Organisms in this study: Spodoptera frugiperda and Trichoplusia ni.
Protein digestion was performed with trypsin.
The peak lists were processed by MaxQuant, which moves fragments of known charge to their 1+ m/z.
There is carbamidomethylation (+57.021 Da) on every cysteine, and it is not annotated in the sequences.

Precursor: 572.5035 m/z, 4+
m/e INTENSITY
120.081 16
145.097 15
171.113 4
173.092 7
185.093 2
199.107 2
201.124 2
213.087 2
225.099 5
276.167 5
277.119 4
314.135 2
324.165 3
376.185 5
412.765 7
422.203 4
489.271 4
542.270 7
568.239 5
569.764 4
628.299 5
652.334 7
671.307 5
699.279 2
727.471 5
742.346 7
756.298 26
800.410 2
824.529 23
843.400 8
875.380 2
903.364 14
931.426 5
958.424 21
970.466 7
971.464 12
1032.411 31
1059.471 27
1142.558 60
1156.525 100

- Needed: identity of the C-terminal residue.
  Arginine, written R.

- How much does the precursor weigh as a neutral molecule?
  2285.985 Da. Working: subtract the proton mass 1.00728 from the m/z, then multiply by 4.

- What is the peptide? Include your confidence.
  SHVEDMGFEVPTDTAEHETR
Probability: 99%

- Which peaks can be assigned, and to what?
  120.081 immonium F; 145.097 internal TA-CO; 171.113 internal PT-CO; 173.092 internal TA; 199.107 internal PT; 225.099 b2; 276.167 y2; 277.119 internal FE; 314.135 internal PTD; 324.165 b3; 376.185 internal FEV; 422.203 y7 2+; 542.270 y4; 568.239 b5; 569.764 y10-H2O 2+; 628.299 y11 2+; 671.307 y5; 699.279 b6; 742.346 y6; 756.298 b7; 843.400 y7; 903.364 b8; 958.424 y8; 1032.411 b9; 1059.471 y9; 1156.525 y10

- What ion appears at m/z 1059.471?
  The peak at m/z 1059.471 is assigned to y9, which represents the last 9 residues (TDTAEHETR), charge 1+.

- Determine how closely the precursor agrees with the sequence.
  Taking 572.5037 as the calculated m/z, the error equals -0.4 ppm.

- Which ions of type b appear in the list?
  b2, b3, b5, b6, b7, b8 and b9.

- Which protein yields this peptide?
  P-type Cu(+) transporter (LOC113499062, A0A7E5W3V5, Trichoplusia ni), residues 86 to 105.